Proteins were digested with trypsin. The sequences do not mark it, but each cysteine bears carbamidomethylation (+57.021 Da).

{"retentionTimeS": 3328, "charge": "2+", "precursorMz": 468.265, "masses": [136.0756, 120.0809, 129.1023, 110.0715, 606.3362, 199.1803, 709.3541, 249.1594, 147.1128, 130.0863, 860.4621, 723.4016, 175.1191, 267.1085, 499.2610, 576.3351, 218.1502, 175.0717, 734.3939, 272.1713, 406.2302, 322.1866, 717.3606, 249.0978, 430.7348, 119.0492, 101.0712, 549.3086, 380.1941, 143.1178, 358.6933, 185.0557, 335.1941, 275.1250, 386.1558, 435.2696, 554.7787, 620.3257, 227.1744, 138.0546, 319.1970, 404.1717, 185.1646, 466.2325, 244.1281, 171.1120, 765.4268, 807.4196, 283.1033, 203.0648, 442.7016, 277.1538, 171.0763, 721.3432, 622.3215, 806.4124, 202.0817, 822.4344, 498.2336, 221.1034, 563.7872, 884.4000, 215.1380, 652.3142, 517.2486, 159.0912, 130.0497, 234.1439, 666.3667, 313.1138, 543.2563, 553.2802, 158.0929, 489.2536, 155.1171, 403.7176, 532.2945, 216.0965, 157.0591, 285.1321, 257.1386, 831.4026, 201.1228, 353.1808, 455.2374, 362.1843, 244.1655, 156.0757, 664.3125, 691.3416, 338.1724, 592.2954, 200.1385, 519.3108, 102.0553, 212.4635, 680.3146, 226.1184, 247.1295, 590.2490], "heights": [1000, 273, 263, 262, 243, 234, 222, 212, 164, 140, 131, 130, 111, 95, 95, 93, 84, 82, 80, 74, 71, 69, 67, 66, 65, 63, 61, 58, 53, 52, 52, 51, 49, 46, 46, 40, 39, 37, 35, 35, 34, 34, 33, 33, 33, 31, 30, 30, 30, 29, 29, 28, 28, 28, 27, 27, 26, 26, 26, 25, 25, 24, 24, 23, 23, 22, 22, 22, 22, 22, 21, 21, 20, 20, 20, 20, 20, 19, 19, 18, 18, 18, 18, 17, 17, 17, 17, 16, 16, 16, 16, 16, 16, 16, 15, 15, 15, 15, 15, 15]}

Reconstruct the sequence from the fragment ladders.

The neutral mass is 934.515 Da for the 2+ precursor at m/z 468.265.

The y-ion series, read from the C-terminus, with a start of 19.018 (water plus a proton):
y1 147.1128: +128.0950 = K
y2 234.1439: +87.0311 = S
y3 335.1941: +101.0502 = T
y4 466.2325: +131.0384 = M
y? 622.3215: +156.0890 = perhaps R, or G + V (order unknown)
y? 709.3541: +87.0326 = S
y? 822.4344: +113.0803 = L/I
Step from the final y ion to the whole peptide (MH+): 113.09 = L/I

What the steps support is LLS(156.0890 Da)MTSK; they leave the rest open. Mass does not tell L from I, so L stands for either.

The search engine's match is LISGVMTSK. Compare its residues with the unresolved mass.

The gap of 156.0890 is GV, calculated 156.090.
Whole peptide: calculated 934.516 Da, measured 934.515.

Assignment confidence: 99%
Marked peaks: y1 147.1128, y2 234.1439, y3 335.1941, y4 466.2325, y6 622.3215, y7 709.3541, y8 822.4344, b2 227.1744, y1-18 129.1023, y1-17 130.0863, y7-18 691.3416, a2 199.1803
Likely also present: YLEHHFGISTAK/3 at m/z 468.24, with y2 218.1502, b2 277.1538, y3 319.1970, y4 406.2302, y5 519.3108, b4 543.2563, y6 576.3351, b5 680.3146, y7 723.4016, y8 860.4621, b7 884.4000